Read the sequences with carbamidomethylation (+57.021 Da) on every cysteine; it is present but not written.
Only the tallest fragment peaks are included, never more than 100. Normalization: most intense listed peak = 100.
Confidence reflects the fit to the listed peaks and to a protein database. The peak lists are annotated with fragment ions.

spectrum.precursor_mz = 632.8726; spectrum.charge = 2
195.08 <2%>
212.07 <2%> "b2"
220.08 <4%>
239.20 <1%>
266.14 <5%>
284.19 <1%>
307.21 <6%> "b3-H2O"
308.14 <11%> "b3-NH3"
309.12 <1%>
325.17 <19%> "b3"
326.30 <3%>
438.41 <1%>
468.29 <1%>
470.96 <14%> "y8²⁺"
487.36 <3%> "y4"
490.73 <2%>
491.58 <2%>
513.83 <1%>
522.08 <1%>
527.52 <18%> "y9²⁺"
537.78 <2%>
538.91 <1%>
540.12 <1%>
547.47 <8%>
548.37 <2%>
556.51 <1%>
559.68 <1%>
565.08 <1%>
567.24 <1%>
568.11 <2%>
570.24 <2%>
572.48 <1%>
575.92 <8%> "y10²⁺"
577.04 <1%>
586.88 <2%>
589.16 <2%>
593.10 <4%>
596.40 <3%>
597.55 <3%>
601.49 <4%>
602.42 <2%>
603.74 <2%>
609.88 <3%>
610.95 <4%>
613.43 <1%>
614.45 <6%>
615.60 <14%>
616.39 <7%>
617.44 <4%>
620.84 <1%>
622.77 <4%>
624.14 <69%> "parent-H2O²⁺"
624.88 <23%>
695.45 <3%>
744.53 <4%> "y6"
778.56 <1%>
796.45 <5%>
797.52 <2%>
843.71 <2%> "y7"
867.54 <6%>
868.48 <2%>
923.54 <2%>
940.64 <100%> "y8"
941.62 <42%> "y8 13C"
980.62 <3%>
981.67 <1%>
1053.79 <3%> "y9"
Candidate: NPIPVKEAIQR (prob. 99%)
Modified residues: none; Chemical formula: C56H97N17O16; Monoisotopic mass: 1263.7299 Da; Mass error: +0.6 ppm; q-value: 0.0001; From protein: Molybdopterin molybdenumtransferase (moeA, P65407); Residues: 7-17; Species: Staphylococcus aureus; Precursor neutral mass: 1263.731 Da; Order not fixed by the main ion series: K6-E7, A8-R11

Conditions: The analysed material came from Staphylococcus aureus. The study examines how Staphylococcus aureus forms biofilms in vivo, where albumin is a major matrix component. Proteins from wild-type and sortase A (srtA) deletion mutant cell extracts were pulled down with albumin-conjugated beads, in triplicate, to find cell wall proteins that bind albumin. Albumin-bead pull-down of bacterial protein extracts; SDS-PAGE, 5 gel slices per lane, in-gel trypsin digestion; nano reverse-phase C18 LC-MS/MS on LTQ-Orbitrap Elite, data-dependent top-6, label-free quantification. Recorded for this sample: genotype: srtA deletion; treatment: albumin bait; extract: albumin pull-down. Enzymatic digestion was performed using trypsin. Note that the data were acquired on LTQ Orbitrap Elite with CID fragmentation. Expect fragment mass errors of up to 0.5 m/z.